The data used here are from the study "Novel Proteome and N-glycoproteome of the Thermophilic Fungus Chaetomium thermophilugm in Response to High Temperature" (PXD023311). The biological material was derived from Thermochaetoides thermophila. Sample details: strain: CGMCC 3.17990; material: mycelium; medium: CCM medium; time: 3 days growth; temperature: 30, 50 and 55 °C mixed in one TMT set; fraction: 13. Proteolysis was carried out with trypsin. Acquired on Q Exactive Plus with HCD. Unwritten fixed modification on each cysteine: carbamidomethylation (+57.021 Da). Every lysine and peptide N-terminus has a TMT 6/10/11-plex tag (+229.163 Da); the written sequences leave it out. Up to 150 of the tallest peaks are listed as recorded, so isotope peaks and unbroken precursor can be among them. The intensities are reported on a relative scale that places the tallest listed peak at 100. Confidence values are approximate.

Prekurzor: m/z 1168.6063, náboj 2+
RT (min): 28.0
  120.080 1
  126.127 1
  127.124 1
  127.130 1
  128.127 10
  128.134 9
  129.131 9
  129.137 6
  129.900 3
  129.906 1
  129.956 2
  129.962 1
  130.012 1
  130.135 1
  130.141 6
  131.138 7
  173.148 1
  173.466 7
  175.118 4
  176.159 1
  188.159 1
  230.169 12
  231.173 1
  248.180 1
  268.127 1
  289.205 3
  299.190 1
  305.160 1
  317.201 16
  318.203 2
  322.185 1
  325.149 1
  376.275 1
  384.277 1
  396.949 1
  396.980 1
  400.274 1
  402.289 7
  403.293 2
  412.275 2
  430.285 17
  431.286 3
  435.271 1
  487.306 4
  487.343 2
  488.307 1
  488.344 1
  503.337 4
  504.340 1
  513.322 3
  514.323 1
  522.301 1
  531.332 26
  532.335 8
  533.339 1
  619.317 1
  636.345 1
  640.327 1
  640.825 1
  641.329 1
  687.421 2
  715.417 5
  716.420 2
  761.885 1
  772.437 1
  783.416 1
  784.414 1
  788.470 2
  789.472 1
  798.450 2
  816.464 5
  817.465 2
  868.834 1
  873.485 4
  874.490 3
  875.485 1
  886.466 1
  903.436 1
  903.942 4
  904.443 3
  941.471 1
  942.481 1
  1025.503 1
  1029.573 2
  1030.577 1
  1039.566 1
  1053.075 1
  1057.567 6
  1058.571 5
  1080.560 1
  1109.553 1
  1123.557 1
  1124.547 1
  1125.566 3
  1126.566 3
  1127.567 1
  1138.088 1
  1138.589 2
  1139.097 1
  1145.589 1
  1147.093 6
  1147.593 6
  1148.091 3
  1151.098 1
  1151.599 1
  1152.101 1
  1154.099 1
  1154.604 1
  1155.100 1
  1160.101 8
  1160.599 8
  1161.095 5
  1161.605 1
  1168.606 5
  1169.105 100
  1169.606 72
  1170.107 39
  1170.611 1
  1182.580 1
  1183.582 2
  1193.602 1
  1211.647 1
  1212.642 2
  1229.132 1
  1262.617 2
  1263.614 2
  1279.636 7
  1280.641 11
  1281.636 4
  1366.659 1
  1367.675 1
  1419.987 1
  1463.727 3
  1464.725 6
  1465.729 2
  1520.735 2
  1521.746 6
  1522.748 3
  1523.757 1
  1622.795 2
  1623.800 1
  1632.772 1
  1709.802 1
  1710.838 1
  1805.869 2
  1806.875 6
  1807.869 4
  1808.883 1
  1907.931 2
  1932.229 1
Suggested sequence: SITPSTGPSPGPSGTFNSLFR (confident, 99%)
Molecular formula: C101[13C]4H163N26[15N]O33
Share of listed intensity explained: 45%
Source protein: Putative heat shock protein (CTHT_0042100, G0SAF6)
Protein positions: 10-30
Species: Chaetomium thermophilum
Precursor neutral mass: 2335.198 Da
Specificity: one end was not made by the enzyme
Peak labels:
  120.08 imm(F)
  126.13 reporter
  127.12 reporter
  127.13 reporter
  128.13 reporter
  128.13 reporter
  129.13 reporter
  129.14 reporter
  130.14 reporter
  130.14 reporter
  131.14 reporter
  175.12 y(1)+
  230.17 intact tag
  231.17 intact tag iso1
  289.21 a(1)+
  305.16 y(2)-NH3+
  317.20 b(1)+
  318.20 b(1)+ iso1
  322.19 y(2)+
  402.29 a(2)+
  403.29 a(2)+ iso1
  412.28 b(2)-H2O+
  430.29 b(2)+
  431.29 b(2)+ iso1
  435.27 y(3)+
  503.34 a(3)+
  504.34 a(3)+ iso1
  513.32 b(3)-H2O+
  514.32 b(3)-H2O+ iso1
  522.30 y(4)+
  531.33 b(3)+
  532.34 b(3)+ iso1
  533.34 b(3)+ iso2
  619.32 y(5)-NH3+
  636.35 y(5)+
  640.33 y(12)++
  640.83 y(12)++ iso1
  641.33 y(12)++ iso2
  687.42 a(5)+
  715.42 b(5)+
  716.42 b(5)+ iso1
  783.42 y(6)+
  784.41 y(6)+ iso1
  788.47 a(6)+
  789.47 a(6)+ iso1
  798.45 b(6)-H2O+
  816.46 b(6)+
  817.47 b(6)+ iso1
  873.49 b(7)+
  874.49 b(7)+ iso1
  903.44 y(18)++
  941.47 y(8)+
  942.48 y(8)+ iso1
  1029.57 a(9)+
  1030.58 a(9)+ iso1
  1039.57 b(9)-H2O+
  1057.57 b(9)+
  1058.57 b(9)+ iso1
  1125.57 y(10)+
  1126.57 y(10)+ iso1
  1127.57 y(10)+ iso2
  1160.10 parent-NH3++
  1160.60 parent-NH3++ iso1
  1161.10 parent-NH3++ iso2
  1161.61 parent-NH3++ iso3
  1168.61 parent++
  1182.58 y(11)+
  1211.65 b(11)+
  1262.62 y(12)-NH3+
  1263.61 y(12)-NH3+ iso1
  1279.64 y(12)+
  1366.66 y(13)+
  1463.73 y(14)+
  1520.74 y(15)+
  1805.87 y(18)+